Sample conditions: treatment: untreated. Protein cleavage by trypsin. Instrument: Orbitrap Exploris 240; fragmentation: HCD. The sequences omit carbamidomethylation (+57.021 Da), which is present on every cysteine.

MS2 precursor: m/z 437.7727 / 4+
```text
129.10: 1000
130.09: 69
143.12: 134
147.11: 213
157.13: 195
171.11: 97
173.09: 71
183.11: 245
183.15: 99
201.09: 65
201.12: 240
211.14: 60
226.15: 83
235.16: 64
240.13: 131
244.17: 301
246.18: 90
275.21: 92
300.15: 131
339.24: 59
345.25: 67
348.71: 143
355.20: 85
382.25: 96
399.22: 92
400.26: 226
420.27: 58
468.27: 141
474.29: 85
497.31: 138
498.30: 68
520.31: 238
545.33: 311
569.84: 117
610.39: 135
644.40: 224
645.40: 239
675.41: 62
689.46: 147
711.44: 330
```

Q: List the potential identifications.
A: ATKVPLVAEKPLKEPK (0.99)

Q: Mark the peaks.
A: y1-18 129.10, y6 711.44, y2 244.17, y9(2+) 520.31, b4 400.26, y1 147.11, b5 497.31, b6 610.39, int VAE 300.15, y10(2+) 569.84, b4-18 382.25, y3-18 355.20, y2-18 226.15, b2 173.09, y1-17 130.09, int KPL 339.24, y7(2+) 420.27

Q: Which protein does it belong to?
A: Glycine--tRNA ligase (GARS1, P41250), residues 475 to 490.

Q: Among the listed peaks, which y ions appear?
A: y1, y2, y6, y7, y9 and y10.